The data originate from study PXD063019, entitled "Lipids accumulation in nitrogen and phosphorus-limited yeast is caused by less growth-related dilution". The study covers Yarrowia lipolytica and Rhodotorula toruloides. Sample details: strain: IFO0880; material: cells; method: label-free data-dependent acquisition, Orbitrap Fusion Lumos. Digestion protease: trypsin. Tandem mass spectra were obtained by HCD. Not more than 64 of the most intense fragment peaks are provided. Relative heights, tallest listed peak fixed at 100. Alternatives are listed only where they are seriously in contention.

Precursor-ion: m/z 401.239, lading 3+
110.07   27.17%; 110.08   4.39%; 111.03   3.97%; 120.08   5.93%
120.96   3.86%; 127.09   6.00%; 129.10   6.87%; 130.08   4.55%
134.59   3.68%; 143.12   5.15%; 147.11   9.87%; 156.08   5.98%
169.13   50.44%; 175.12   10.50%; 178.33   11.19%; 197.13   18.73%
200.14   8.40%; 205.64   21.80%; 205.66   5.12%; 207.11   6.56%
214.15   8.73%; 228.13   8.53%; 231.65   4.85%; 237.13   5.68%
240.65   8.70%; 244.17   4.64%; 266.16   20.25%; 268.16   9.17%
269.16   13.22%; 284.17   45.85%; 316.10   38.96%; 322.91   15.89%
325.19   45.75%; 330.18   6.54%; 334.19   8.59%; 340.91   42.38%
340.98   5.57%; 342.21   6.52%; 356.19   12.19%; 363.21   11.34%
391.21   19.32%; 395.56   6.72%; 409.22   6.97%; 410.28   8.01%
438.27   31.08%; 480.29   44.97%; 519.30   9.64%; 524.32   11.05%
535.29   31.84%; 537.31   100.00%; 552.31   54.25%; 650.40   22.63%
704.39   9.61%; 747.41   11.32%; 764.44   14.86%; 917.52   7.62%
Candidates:
* PVAGINIGPVHK	confident, 99%
PTMs: none
Chemical formula: C55H92N16O14
Explained intensity: 73%
Bonds covered: 9 of 11
Precursor neutral mass: 1200.695 Da
Peptide ends: one end was not made by the enzyme
Order not fixed by the main ion series: P1-V2, P9-V10
Matched peaks:
- 537.31: y5
- 552.31: b6
- 169.13: a2
- 284.17: y2
- 325.19: b4
- 480.29: y4
- 535.29: b6-NH3
- 438.27: b5
- 110.07: immonium H
- 650.40: y6
- 266.16: y2-H2O
- 391.21: int(GPVH)
- 197.13: b2
- 764.44: y7
- 269.16: y5^2
- 356.19: int(AGIN)
- 747.41: y7-NH3
- 524.32: a6
- 147.11: y1
- 519.30: b11-H2O^2
- 268.16: b3
- 240.65: y4^2
- 334.19: int(PVH)
- 228.13: int(IN)
- 200.14: int(IN-CO)
- 410.28: a5
- 917.52: y9-NH3
- 129.10: y1-H2O
- 395.56: precursor-NH3^3
- 237.13: int(VH)
- 130.08: y1-NH3